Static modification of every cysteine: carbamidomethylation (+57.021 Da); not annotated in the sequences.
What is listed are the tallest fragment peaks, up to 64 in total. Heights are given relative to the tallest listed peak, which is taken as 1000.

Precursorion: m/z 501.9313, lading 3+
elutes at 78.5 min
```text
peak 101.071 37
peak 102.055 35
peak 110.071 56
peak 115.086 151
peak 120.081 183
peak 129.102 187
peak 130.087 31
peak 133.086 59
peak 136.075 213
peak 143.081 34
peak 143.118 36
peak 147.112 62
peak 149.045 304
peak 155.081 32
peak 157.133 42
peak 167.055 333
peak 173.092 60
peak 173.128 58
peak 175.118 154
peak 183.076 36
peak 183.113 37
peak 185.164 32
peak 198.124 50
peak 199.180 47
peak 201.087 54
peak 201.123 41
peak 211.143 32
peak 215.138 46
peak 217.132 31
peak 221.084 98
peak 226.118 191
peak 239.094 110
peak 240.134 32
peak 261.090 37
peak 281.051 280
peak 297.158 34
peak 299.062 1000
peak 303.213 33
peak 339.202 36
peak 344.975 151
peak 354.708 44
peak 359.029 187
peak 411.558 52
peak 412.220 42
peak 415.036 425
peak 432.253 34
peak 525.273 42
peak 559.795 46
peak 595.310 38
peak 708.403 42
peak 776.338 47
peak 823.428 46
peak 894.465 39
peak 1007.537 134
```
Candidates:
#1 EAAPQIADLYEKR: 99%
Formula: C66H106N18O22; Explained intensity: 20%; Order not shown by the fragments: E1-A2, P4-Q5
Peak labels: imm Q at 101.071, a1 at 102.055, imm Y at 136.075, a2 at 173.092, y1 at 175.118, b2-H2O at 183.076, b2 at 201.087, y2 at 303.213, y5++ at 354.708, y10+++ at 411.558, y6++ at 412.220, y3 at 432.253, y9-NH3++ at 559.795, y4 at 595.310, y5 at 708.403, y6 at 823.428, y7 at 894.465, y8 at 1007.537

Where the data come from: Proteins were digested with trypsin. Fragment spectra were generated by HCD and measured on Q Exactive HF.